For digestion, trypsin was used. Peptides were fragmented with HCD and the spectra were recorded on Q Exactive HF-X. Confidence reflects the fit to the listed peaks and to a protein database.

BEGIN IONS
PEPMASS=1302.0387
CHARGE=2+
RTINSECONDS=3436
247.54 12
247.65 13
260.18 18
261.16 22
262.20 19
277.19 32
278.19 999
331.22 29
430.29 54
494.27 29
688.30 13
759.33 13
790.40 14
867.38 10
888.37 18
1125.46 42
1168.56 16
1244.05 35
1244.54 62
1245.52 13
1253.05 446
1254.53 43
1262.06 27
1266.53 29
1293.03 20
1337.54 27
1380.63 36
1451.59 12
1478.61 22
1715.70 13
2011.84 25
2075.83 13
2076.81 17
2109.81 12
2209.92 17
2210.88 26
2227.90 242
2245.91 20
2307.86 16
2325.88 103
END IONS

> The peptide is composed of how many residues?
The peptide is 21 residues long.

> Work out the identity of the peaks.
- y2, 278.19
- y4, 494.27
- y7, 867.38
- y9, 1125.46
- y11, 1337.54
- y12, 1451.59
- y14, 1715.70
- y17, 2075.83
- b2, 262.20
- b5, 688.30
- b6, 759.33
- b7, 888.37
- b10, 1266.53
- b12, 1478.61
- b17, 2109.81
- b18, 2210.88
- b19, 2325.88
- y2-H2O, 260.18
- y2-NH3, 261.16
- b3-H3PO4, 331.22
- b4-H3PO4, 430.29
- b7-H3PO4, 790.40
- b10-H3PO4, 1168.56
- b12-H3PO4, 1380.63
- b17-H3PO4, 2011.84
- b19-H3PO4, 2227.90
- b19-H2O, 2307.86
- precursor-H3PO4^2, 1253.05
- precursor-H2O^2, 1293.03

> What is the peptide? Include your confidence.
- R[Label:13C(6)]VS[Phospho]VC[Carbamidomethyl]AETYNPDEEEEDTDPR[Label:13C(6)] (confidence 99%)

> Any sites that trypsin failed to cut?
Zero missed sites.